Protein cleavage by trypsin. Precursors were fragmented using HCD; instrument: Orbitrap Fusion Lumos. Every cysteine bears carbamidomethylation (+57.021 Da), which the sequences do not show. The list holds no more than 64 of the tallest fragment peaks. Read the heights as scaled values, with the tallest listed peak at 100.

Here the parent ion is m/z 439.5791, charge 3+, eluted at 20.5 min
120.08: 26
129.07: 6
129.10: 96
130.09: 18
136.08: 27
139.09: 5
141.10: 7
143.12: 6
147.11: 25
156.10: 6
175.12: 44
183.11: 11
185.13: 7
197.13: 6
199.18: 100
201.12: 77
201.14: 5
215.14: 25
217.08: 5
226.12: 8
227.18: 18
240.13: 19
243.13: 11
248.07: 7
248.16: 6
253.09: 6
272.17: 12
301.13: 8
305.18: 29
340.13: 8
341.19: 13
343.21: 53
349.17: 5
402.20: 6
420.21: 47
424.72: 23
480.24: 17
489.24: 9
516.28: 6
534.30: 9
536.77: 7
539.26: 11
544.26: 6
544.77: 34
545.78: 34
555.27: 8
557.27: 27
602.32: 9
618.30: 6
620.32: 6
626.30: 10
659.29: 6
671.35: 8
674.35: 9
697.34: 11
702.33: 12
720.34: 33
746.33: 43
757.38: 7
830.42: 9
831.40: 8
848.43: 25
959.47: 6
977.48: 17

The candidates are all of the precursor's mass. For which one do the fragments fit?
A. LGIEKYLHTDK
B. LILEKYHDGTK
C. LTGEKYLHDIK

B (LILEKYHDGTK).

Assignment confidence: very strong, 99%
Assigned peaks:
m/z 147.11: y(1)
m/z 248.16: y(2)
m/z 305.18: y(3)
m/z 420.21: y(4)
m/z 557.27: y(5)
m/z 720.34: y(6)
m/z 848.43: y(7)
m/z 424.72: y(7) 2+
m/z 977.48: y(8)
m/z 489.24: y(8) 2+
m/z 545.78: y(9) 2+
m/z 602.32: y(10) 2+
m/z 227.18: b(2)
m/z 129.10: y(1)-H2O
m/z 130.09: y(1)-NH3
m/z 402.20: y(4)-H2O
m/z 539.26: y(5)-H2O
m/z 702.33: y(6)-H2O
m/z 830.42: y(7)-H2O
m/z 831.40: y(7)-NH3
m/z 959.47: y(8)-H2O
m/z 480.24: y(8)-H2O 2+
m/z 536.77: y(9)-H2O 2+
m/z 199.18: a(2)
m/z 215.14: LE-CO internal
m/z 243.13: LE internal
m/z 253.09: HD internal
m/z 301.13: YH internal
m/z 534.30: LEKY internal
m/z 136.08: immonium Y